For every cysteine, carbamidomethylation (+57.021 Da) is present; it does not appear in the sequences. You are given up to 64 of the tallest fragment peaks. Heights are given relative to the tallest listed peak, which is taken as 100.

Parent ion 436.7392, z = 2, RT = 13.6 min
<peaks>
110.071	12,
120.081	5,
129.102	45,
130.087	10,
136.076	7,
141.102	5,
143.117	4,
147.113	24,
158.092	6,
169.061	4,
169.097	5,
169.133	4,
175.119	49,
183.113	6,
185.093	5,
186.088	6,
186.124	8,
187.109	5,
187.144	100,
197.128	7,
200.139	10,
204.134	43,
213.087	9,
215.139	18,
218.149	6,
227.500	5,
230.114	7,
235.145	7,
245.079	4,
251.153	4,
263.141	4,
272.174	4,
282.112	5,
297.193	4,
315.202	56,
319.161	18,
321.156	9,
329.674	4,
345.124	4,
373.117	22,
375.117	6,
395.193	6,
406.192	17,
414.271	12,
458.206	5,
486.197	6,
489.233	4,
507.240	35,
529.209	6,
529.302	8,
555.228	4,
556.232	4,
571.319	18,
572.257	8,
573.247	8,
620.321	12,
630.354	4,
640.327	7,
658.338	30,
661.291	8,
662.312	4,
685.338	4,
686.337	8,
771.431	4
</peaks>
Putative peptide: TLEDVPAK 0.99
PTMs: none; Formula: C38H65N9O14; Calculated monoisotopic mass: 871.4651 Da; Bond coverage: 7 of 7; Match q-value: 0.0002; Precursor neutral mass: 871.464 Da
Explained peaks:
- 187.144: a2
- 315.202: y3
- 129.102: y1-H2O
- 658.338: y6
- 147.113: y1
- 215.139: b2
- 414.271: y4
- 200.139: y2-H2O
- 130.087: y1-NH3
- 529.302: y5
- 197.128: b2-H2O
- 640.327: y6-H2O
- 218.149: y2
- 771.431: y7
- 297.193: y3-H2O
- 329.674: y6++

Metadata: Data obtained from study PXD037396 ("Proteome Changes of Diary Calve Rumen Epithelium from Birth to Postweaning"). Origin (species): Bos taurus. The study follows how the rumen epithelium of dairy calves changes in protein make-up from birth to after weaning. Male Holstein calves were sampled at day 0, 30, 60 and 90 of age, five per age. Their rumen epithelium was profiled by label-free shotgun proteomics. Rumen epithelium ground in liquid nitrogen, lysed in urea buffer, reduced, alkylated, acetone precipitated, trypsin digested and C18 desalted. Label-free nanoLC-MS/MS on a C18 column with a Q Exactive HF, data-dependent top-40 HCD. Conditions of this sample: strain: Holstein; material: rumen epithelium. Protease for the digest: trypsin. Spectra from Q Exactive HF, fragmentation method HCD.